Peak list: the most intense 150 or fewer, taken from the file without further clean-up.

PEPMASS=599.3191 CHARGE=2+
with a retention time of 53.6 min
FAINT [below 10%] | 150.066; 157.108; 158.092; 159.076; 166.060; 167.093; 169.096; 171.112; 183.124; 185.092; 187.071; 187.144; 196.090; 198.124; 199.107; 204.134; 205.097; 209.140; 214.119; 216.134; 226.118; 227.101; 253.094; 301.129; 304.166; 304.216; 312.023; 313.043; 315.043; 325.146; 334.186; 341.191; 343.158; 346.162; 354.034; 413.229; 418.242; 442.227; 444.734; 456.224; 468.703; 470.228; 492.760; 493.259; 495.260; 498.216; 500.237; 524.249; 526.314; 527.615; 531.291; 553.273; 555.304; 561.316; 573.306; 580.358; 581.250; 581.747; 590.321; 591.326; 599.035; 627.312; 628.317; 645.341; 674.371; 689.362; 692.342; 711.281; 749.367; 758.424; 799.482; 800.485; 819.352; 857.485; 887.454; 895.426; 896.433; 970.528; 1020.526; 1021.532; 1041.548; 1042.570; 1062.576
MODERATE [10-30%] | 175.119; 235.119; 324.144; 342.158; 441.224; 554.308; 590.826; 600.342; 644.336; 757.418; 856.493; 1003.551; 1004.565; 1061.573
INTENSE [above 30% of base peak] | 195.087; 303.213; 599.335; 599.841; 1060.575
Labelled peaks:
y1	175.12
y2	303.21
y3	418.24
y5	644.34
y6	757.42
y7	856.49
y8	1003.55
y9	1060.58
b2	195.09
b3	342.16
b4	441.22
b5	554.31
b8	895.43
y1-18	157.11
y1-17	158.09
y5-17	627.31
y9-18	1042.57
b3-18	324.14
a2	167.09
a4	413.23
a5	526.31
precursor-18^2+	590.32
internal PE-28	199.11
internal GF	205.10
internal PE	227.10
internal GFV	304.17
b2 iso1	196.09
y2 iso1	304.22
b3-18 iso1	325.15
b3 iso1	343.16
b4 iso1	442.23
precursor-18^2+ iso1	590.83
precursor-18^2+ iso2	591.33
y5 iso1	645.34
y6 iso1	758.42
b8 iso1	896.43
y9 iso1	1061.57
y9 iso2	1062.58
Proposed sequence: HGFVLPEDKR 99%
Modified residues: none
Chemical formula: C54H84N16O15
Monoisotopic mass: 1196.6302 Da
Precursor mass error: -5.5 ppm
Share of listed intensity explained: 53%
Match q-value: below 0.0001
Protein match: Glutathione S-transferase family protein (SPO3435, Q5LMX7)
Residues: 107-116
Stretches of unproven order: P6-E7

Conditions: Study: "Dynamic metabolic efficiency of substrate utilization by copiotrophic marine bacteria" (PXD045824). Organisms in this study: Alteromonas macleodii and Ruegeria pomeroyi DSS-3. Peptides were produced with trypsin as the protease. Measurements were performed with Orbitrap Fusion as the instrument.